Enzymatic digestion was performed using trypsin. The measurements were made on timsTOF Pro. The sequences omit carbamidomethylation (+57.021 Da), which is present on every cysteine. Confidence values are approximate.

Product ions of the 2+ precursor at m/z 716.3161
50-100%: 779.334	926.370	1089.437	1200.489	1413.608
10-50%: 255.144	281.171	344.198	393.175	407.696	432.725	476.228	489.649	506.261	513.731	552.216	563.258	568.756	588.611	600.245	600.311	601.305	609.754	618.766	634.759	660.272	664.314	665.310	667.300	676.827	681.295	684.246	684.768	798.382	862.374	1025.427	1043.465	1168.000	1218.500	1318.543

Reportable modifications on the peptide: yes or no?
Yep: oxidation on M5 and oxidation on M10.

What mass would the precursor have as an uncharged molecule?
1430.618 Da, which is the difference m/z − 1.00728 multiplied by 2.

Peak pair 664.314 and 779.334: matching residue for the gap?
Gap: 115.020 | Match: aspartate (D) | Residue mass: 115.027

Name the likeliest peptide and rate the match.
{"LTQYM[+15.9949]DTSGM[+15.9949]PR": "almost certain"}

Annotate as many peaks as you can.
y4: 476.23
y5: 563.26
y6: 664.31
y7: 779.33
y8: 926.37
y9: 1089.44
y11: 1318.54
b4: 506.26
y2-17: 255.14
y6-64: 600.31
y8-64: 862.37
y10-18(2+): 600.25
int. TQY: 393.18